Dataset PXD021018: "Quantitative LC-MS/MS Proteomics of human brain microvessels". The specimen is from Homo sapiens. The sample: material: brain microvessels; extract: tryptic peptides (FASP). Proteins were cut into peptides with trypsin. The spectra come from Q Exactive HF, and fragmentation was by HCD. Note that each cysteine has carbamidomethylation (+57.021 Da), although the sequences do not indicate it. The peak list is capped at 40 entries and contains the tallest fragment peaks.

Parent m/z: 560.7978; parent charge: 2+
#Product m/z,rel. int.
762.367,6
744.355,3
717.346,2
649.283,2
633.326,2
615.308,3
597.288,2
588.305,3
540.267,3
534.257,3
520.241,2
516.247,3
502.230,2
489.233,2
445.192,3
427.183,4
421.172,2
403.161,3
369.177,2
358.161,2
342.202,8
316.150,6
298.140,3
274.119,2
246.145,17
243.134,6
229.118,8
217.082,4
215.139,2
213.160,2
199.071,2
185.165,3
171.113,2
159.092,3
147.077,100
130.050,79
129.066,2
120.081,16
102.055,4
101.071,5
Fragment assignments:
ion	m/z
imm(Q)	101.07
imm(E)	102.06
imm(F)	120.08
y1-H2O	129.07
y1-NH3	130.05
y1	147.08
b2	171.11
internal-LV-CO	185.17
internal-SE-H2O	199.07
internal-LV	213.16
internal-EL-CO	215.14
internal-SE	217.08
y2-NH3	229.12
internal-EL	243.13
y2	246.15
internal-SEV-H2O	298.14
internal-SEV	316.15
y3-NH3	342.20
internal-EVE	358.16
internal-GFSE	421.17
internal-SEVE	445.19
b5-H2O	516.25
b5	534.26
b6-H2O	615.31
b6	633.33
b7-H2O	744.36
b7	762.37
Peptide matches:
  LGFSEVELVQ [confident]
Elemental formula: C51H81N11O17 | Calculated monoisotopic mass: 1119.5812 Da | Precursor error: -0.1 ppm | Intensity explained: 91% | Taxon: Homo sapiens | Peptide ends: one end was not made by the enzyme